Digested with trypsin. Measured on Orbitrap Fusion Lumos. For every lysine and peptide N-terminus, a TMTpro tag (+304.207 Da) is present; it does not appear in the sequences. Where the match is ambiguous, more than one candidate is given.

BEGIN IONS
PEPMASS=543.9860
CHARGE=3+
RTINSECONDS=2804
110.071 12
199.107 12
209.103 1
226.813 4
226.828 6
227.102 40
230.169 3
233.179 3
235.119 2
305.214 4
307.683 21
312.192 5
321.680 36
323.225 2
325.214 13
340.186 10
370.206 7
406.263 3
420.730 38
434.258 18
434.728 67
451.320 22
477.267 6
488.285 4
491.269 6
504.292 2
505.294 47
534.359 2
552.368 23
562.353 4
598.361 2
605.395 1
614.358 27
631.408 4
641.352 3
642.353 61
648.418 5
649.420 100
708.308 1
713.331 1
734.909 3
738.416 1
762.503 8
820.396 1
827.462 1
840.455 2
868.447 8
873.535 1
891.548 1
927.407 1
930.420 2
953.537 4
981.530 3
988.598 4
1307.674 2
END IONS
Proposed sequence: EAHPEIPTK
Confidence: near certain
Mods: only the fixed ones | Molecular formula: C61[13C]14H122N14[15N]4O21 | Theoretical neutral mass: 1628.9383 Da | Intensity explained: 82% | Backbone bonds with an ion: 8 of 8 | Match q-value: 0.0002 | Precursor neutral mass: 1628.936 Da | Stretches of unproven order: none
Matched peaks: 110.071 [immonium H] | 199.107 [int PT] | 209.103 [int AH] | 227.102 [int PE] | 235.119 [int HP] | 305.214 [intact tag] | 312.192 [int IPT] | 321.680 [b3++] | 325.214 [y3++] | 340.186 [int PEI] | 370.206 [b4++] | 406.263 [a1] | 434.258 [b1] | 434.728 [b5++] | 451.320 [y1] | 491.269 [b6++] | 505.294 [b2] | 534.359 [y2-H2O] | 552.368 [y2] | 614.358 [a3] | 631.408 [y3-H2O] | 642.353 [b3] | 649.420 [y3] | 762.503 [y4] | 840.455 [a5] | 868.447 [b5] | 873.535 [y5-H2O] | 891.548 [y5] | 953.537 [a6] | 981.530 [b6] | 988.598 [y6]